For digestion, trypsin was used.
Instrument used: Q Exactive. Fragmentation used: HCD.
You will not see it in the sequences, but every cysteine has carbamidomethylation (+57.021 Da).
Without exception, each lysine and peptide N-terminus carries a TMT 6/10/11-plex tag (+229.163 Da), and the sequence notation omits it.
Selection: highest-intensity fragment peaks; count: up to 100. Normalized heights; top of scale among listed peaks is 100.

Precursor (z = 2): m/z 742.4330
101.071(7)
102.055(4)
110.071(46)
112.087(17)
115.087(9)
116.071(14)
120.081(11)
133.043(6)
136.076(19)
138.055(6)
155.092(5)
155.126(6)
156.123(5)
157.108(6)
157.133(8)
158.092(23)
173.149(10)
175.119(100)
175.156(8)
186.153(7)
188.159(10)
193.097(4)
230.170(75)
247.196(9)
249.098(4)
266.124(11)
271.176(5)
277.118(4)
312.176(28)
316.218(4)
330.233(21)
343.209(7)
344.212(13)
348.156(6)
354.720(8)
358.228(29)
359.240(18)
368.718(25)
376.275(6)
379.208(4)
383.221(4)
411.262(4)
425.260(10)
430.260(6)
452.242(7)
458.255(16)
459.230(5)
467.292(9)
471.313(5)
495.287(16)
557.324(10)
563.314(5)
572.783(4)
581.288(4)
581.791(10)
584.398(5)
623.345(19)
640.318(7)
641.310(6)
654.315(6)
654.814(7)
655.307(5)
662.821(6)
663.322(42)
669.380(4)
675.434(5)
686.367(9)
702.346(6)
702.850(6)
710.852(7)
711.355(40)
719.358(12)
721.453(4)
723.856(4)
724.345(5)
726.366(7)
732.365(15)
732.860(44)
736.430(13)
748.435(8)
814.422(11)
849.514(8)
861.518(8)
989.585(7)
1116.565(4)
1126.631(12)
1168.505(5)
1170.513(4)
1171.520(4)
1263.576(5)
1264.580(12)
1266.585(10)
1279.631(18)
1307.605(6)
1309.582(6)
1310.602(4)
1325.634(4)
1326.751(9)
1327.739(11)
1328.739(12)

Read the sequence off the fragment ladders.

A neutral mass of 1482.851 Da follows from the precursor at m/z 742.4330 with charge 2+.

y fragments, read from the C-terminus, starting with one water and one proton (19.018):
y1 175.119: +156.101 = R
y3 359.240: +184.121 = maybe A + L/I; order not shown
y 748.435: +389.195 = an unresolved gap
y 861.518: +113.083 = L/I
y 989.585: +128.067 = Q
y 1126.631: +137.046 = H
Remainder from the last y ion to MH+: 357.23 = Q with the terminal +229.16

b series from the N-terminal end, starting value H+ (1.007):
b1 358.228: +357.221 = Q with the terminal +229.16
b2 495.287: +137.059 = H
b3 623.345: +128.058 = Q
b4 736.430: +113.085 = L/I
b5 849.514: +113.084 = L/I

b 849.514 plus y 359.240 differs from the neutral mass plus two protons by 276.11 = maybe E + F; order not shown

What the steps support is QHQLL<276.11><184.121>R; they leave the rest open. I and L are not distinguished.

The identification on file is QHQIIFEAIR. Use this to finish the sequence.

FE weighs 276.111, for the gap of 276.11.
AI weighs 184.121, for the gap of 184.121.
Peptide mass: 1482.851 Da (calculated).

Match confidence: confident
Assigned peaks: imm Q at 101.071 | imm E at 102.055 | imm H at 110.071 | imm R-NH3 at 112.087 | imm F at 120.081 | y1-H2O at 157.108 | y1-NH3 at 158.092 | y1 at 175.119 | whole tag at 230.170 | y2-NH3 at 271.176 | a1 at 330.233 | internal FEA at 348.156 | b1 at 358.228 | y3 at 359.240 | internal HQI at 379.208 | b5 2+ at 425.260 | a2 at 467.292 | b2 at 495.287 | b7 2+ at 563.314 | b3 at 623.345 | b4 at 736.430 | y6 at 748.435 | b5 at 849.514 | y7 at 861.518 | y8 at 989.585 | y9 at 1126.631